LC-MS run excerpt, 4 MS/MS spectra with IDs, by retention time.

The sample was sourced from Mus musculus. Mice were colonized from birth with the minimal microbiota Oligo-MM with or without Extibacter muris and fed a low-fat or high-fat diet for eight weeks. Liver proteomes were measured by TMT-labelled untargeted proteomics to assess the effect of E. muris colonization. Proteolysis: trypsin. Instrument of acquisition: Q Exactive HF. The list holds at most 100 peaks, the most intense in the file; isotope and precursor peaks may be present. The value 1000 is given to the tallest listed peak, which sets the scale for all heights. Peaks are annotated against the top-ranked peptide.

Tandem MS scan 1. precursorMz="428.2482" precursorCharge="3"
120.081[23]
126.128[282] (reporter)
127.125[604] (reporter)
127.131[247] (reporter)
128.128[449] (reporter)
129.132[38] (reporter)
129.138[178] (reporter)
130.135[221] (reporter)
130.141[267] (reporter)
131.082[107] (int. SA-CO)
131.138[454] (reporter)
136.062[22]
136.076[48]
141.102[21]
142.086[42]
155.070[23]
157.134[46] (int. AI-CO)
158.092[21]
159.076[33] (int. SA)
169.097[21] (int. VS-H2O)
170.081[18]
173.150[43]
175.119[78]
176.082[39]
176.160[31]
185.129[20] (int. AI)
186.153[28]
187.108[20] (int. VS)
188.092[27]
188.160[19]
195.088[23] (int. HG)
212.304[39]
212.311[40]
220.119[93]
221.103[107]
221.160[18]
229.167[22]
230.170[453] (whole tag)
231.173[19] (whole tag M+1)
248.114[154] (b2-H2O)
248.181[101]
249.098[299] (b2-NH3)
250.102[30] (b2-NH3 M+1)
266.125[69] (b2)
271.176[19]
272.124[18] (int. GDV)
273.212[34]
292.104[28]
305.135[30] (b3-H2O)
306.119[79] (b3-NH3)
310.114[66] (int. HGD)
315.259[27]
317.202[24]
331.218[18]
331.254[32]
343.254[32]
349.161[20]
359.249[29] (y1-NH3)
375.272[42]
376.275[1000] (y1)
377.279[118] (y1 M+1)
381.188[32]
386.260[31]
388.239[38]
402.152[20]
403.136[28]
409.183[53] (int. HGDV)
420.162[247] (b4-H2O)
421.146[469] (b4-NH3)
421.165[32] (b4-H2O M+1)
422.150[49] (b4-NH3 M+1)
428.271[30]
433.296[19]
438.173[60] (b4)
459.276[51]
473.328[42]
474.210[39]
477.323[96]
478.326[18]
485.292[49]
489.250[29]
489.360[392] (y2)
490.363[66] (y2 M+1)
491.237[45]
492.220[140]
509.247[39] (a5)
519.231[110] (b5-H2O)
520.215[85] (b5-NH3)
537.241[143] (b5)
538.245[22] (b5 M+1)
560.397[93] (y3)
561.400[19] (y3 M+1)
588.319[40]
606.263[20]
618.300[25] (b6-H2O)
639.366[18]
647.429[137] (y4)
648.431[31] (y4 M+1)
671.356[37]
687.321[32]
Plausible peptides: {"QHGDVVSAIK[TMT6plex]": "99%"}
Theoretical neutral mass: 1281.7244 Da
Cleavages seen: 7 of 9
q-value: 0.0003

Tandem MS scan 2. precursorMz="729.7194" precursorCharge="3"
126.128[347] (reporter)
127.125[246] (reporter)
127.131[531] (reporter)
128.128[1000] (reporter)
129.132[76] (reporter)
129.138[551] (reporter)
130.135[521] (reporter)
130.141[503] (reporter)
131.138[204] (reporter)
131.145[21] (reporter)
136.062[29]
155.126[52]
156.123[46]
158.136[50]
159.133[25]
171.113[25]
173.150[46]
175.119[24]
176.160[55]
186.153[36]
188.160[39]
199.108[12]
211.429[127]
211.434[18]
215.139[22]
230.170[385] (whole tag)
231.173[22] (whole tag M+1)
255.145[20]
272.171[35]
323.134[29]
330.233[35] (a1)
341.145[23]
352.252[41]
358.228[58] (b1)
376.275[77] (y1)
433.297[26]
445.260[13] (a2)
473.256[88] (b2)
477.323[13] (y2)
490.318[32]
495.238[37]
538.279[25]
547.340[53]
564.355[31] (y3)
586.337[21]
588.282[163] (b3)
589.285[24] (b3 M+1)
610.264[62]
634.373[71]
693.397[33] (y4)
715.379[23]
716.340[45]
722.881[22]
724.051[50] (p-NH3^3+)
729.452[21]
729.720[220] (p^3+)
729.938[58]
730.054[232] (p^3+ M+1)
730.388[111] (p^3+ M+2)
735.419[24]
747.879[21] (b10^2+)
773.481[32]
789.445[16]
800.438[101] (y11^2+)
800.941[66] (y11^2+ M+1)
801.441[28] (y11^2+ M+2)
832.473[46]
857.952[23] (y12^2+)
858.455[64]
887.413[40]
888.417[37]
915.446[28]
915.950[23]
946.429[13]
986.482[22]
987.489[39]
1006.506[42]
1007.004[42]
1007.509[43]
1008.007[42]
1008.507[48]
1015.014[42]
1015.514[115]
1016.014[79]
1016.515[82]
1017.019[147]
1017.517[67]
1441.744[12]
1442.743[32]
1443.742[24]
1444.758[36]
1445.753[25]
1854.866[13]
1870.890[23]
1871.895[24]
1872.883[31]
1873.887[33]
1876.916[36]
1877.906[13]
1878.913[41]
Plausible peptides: {"[TMT6plex]-QDDLGK[TMT6plex]GGNEESTK[TMT6plex] with a sodium ion in place of a proton (+21.982 Da); the site is not settled": "90%"}

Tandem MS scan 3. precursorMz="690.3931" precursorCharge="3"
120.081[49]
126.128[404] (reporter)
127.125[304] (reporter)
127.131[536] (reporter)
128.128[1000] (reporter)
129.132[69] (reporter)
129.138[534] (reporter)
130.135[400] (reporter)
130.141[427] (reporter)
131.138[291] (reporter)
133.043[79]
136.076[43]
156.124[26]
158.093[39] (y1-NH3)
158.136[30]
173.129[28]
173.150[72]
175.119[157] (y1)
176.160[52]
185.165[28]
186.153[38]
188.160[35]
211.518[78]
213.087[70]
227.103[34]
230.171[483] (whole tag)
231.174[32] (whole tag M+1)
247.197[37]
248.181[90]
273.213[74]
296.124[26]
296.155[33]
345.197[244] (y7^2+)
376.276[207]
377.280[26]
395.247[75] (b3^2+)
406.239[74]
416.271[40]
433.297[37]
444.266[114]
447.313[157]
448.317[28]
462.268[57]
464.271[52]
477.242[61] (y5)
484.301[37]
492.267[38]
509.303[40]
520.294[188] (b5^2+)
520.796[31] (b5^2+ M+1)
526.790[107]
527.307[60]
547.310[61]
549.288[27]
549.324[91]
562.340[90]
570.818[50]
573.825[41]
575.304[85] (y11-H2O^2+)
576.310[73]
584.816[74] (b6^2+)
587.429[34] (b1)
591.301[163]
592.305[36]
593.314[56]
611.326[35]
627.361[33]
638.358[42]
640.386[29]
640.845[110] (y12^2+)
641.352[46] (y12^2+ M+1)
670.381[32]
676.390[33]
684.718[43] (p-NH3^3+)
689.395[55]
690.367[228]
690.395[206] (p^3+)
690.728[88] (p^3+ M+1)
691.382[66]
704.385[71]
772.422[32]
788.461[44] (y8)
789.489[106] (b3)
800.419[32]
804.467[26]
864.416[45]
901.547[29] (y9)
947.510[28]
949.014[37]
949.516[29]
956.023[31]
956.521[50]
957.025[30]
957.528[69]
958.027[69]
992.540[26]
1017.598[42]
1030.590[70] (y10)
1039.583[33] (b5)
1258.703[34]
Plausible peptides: {"[TMT6plex]-K[TMT6plex]SDIDEIVLVGGSTR, carrying a sodium ion in place of a proton (+21.982 Da) at an undetermined site": "90%"}

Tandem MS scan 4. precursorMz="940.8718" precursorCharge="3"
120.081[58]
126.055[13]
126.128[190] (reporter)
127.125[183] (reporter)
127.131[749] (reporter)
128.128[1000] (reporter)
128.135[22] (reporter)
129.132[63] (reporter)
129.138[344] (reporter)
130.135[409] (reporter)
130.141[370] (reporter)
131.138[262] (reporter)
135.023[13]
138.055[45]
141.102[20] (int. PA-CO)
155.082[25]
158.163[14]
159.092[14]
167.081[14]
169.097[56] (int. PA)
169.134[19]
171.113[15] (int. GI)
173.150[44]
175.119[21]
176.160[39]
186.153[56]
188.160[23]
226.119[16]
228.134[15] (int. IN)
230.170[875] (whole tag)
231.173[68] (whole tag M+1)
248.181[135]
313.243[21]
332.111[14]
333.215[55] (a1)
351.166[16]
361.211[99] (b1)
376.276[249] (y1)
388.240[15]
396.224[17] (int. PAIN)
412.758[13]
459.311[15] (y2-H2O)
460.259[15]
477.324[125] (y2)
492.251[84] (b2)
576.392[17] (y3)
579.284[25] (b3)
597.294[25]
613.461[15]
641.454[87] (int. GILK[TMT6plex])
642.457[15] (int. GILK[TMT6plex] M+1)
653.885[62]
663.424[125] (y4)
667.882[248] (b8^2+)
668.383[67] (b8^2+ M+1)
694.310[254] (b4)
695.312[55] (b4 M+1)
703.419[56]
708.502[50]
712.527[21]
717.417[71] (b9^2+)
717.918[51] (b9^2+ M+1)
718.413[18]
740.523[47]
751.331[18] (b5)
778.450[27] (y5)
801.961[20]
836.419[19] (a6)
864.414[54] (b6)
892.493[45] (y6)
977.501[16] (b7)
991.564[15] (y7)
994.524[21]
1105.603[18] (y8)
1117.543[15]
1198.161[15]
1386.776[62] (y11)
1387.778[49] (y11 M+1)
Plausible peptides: {"[TMT6plex]-MMSN[Deamidated]GILK[TMT6plex]VPAINVNDSVTK[TMT6plex] via the M+1 peak": "90%"}
Theoretical neutral mass: 2818.5905 Da
Cleavages seen: 17 of 19